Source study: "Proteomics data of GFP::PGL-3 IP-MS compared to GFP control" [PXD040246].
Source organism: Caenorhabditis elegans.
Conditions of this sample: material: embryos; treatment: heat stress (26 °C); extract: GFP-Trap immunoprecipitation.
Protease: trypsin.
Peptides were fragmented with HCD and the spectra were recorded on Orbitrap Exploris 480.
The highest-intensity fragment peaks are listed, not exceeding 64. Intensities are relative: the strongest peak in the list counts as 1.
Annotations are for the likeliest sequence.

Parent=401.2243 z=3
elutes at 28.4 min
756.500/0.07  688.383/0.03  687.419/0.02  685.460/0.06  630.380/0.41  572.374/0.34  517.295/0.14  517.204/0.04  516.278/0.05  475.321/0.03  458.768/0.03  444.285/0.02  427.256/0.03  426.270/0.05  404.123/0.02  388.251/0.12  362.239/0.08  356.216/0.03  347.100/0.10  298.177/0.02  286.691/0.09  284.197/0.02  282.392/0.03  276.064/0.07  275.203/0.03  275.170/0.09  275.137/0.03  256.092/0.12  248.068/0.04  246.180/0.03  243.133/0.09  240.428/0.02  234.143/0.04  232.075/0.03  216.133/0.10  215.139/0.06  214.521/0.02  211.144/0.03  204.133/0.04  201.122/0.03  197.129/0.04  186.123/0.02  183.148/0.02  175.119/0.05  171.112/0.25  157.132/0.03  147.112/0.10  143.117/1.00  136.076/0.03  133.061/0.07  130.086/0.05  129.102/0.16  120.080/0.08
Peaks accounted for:
147.11,y1 +K
275.20,y2 +K
362.24,y3 +S
475.32,y4 +I
572.37,y5 +P
286.69,y5^2
685.46,y6 +L
756.50,y7 +A
458.77,y8^2 +C(cam)
516.28,y9^2 +D
171.11,b2 +GL
517.20,b5 +DC(cam)A
129.10,y1-H2O
130.09,y1-NH3
143.12,a2
183.15,int LP-CO
201.12,int IS
211.14,int LP
216.13,int SK
232.08,int C(cam)A
248.07,int DC(cam)-CO
276.06,int DC(cam)
298.18,int PIS
347.10,int DC(cam)A
426.27,int PISK
ID: GLDC(cam)ALPISKK, 0.99
Error: -2.1 ppm; Bond coverage: 9 of 10; Species: Caenorhabditis elegans